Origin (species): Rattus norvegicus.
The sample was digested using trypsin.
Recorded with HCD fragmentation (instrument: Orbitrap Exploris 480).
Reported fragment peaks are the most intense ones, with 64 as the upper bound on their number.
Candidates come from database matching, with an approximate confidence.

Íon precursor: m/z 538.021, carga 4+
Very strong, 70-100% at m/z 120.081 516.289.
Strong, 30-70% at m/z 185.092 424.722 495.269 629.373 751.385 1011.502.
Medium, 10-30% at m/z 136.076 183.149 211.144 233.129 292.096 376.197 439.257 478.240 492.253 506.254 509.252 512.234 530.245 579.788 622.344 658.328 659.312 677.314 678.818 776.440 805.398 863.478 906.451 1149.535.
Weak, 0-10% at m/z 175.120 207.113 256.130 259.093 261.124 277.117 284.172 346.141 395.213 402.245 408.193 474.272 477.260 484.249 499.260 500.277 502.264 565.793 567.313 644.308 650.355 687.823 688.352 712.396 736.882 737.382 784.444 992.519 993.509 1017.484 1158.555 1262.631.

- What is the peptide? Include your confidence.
  LGTEEFPLIDQTFYPNHK 99%

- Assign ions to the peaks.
  120.081	imm(F)
136.076	imm(Y)
284.172	y2
408.193	internal FYP
439.257	internal PLID
477.260	y4-H2O
478.240	y4-NH3
495.269	y4
509.252	y8-NH3++
512.234	b5-H2O
530.245	b5
567.313	internal PLIDQ
658.328	y5
659.312	b6-H2O
677.314	b6
688.352	y11++
736.882	y12++
737.382	y12++ iso1
805.398	y6
906.451	y7
1017.484	y8-NH3
1149.535	y9
1262.631	y10

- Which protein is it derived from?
  Synapsin-1 (Syn1, P09951), residues 239 to 256.

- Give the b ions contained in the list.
  b5 and b6.

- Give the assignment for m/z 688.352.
  m/z 688.352 corresponds to y11++, i.e. the last 11 residues (LIDQTFYPNHK), charge 2+.